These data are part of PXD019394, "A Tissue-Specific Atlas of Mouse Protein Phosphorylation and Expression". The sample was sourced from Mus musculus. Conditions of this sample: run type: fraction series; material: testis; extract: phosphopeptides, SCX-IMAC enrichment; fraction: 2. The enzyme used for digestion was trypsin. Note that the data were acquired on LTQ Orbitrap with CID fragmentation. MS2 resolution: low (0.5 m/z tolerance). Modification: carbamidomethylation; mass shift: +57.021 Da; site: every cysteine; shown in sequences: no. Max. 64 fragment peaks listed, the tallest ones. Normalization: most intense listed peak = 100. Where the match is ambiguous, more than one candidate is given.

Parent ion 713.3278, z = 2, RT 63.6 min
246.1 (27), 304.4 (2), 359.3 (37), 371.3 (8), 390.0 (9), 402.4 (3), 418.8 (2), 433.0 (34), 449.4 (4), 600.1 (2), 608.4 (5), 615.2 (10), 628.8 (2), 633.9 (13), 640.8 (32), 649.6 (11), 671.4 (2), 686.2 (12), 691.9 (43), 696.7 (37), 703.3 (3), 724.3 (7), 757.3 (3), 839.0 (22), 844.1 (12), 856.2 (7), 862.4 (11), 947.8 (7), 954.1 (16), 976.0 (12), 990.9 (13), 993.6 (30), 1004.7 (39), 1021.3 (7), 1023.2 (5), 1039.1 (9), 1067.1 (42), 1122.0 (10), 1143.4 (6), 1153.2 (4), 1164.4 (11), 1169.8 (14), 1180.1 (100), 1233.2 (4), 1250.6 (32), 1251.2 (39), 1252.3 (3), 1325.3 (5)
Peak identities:
y(2) +AR	246.1
y(3) +L	359.3
y(7)	862.4
y(9) +EM	1122.0
b(3) +[Carbamyl]-FLE	433.0
b(5) +MC	724.3
b(6) +D	839.0
b(7) +D	954.1
b(8) +L	1067.1
b(9) +L	1180.1
b(10) +A	1251.2
y(7)-H2O	844.1
b(10)-H2O	1233.2
b(10) isotope	1252.3
Leading candidate: [Carbamyl]-FLEMCDDLLAR (confidence 0.90)
PTMs: carbamylation on the N-terminus; Precursor error: -1.2 ppm; Explained intensity: 48%; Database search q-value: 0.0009; Source protein: Heat shock 70 kDa protein 4 (Hspa4, Q61316); Position in protein: 306-316; Taxon: Mus musculus; Precursor neutral mass: 1424.641 Da; Stretches of unproven order: F1-L2